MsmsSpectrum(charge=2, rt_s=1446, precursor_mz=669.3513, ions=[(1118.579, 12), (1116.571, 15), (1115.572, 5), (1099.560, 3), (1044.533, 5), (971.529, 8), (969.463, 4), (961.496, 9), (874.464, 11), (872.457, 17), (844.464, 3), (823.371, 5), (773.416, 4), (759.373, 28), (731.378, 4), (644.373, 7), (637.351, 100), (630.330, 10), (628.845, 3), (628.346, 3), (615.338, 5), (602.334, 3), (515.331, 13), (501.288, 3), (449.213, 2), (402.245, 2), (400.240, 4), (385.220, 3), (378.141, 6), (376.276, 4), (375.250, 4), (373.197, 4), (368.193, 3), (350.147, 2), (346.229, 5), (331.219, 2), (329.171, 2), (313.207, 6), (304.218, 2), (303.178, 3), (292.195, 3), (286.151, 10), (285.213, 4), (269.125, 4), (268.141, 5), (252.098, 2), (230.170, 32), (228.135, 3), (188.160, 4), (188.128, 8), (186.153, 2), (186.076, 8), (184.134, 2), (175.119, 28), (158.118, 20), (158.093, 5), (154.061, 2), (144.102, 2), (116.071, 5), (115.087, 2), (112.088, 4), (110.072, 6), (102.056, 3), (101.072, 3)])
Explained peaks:
y1 175.12
y2 303.18
y3 402.25
y4 515.33
y5 644.37
y6 773.42
y7 874.46
y8 961.50
b5 823.37
y1-17 158.09
y2-17 286.15
y3-17 385.22
b2-64 400.24
b3-64 501.29
b4-64 630.33
b5-64 759.37
b6-64 872.46
b7-64 971.53
p-64^2 637.35
imm Q 101.07
imm E 102.06
imm R-17 112.09
cleaved tag 230.17
Putative peptide: (tmt)-M(ox)STEEIVQR
Conf.: 99%
Runners-up: none close
Chemical formula: C52[13C]4H97N14[15N]O20S; Theoretical neutral mass: 1336.6860 Da; Bonds covered: 8 of 8; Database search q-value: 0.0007; Source protein: 26S proteasome regulatory subunit 6A (Psmc3, O88685); Protein positions: 39-47; Order taken from the database: none

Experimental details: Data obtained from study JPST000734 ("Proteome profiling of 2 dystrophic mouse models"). This sample is of Mus musculus origin. Sample details: strain: C57BL/6 background; material: tibialis anterior muscle; health: mixed: healthy and Duchenne muscular dystrophy models; time: 16 weeks of age; multiplexed genotypes: wild type, mdx, mdx52 (3 mice each); fraction: IEF fraction 47. Digestion enzyme: trypsin. Instrument = Q Exactive; fragmentation = HCD.